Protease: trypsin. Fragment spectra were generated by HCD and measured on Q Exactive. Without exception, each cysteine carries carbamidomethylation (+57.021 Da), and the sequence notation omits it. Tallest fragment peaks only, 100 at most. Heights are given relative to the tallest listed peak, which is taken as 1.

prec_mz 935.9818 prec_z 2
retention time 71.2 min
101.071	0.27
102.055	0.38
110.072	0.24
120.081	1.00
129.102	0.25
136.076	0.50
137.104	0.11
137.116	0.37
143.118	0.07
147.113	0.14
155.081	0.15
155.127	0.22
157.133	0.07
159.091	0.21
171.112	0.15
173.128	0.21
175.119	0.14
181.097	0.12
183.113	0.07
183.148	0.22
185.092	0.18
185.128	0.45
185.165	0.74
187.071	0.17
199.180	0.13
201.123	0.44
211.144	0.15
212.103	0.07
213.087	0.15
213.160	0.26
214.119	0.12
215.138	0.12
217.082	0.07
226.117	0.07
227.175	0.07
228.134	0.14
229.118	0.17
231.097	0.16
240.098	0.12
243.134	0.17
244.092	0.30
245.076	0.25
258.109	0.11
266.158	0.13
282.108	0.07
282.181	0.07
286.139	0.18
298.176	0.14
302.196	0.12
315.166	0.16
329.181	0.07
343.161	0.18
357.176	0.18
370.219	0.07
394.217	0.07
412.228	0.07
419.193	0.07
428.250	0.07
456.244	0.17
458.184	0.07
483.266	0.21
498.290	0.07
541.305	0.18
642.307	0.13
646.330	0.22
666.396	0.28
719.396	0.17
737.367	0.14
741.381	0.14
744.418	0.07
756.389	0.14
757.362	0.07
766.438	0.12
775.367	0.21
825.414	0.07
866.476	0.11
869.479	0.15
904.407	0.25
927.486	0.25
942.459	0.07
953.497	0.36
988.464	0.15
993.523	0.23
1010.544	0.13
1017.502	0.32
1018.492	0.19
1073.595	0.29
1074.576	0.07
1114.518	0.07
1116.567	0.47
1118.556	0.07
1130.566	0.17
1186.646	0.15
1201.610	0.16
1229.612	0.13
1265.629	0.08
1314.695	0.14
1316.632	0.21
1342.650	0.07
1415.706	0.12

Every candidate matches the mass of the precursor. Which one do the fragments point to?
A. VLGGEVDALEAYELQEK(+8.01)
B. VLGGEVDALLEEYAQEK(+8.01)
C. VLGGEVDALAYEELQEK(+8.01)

Candidate B. For the b and y ions, the match counts are 10 for A, 14 for B and 10 for C.

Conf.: 99%
Assignments:
155.127: y1
412.228: y3
483.266: y4
646.330: y5
775.367: y6
904.407: y7
1017.502: y8
1130.566: y9
1201.610: y10
1316.632: y11
1415.706: y12
213.160: b2
456.244: b5
741.381: b8
137.116: y1-H2O
266.158: y2-H2O
394.217: y3-H2O
757.362: y6-H2O
185.165: a2
428.250: a5
228.134: internal LGG
244.092: internal GGE
286.139: internal GEV
343.161: internal GGEV
357.176: internal LGGE
101.071: Imm-Q
102.055: Imm-E
136.076: Imm-Y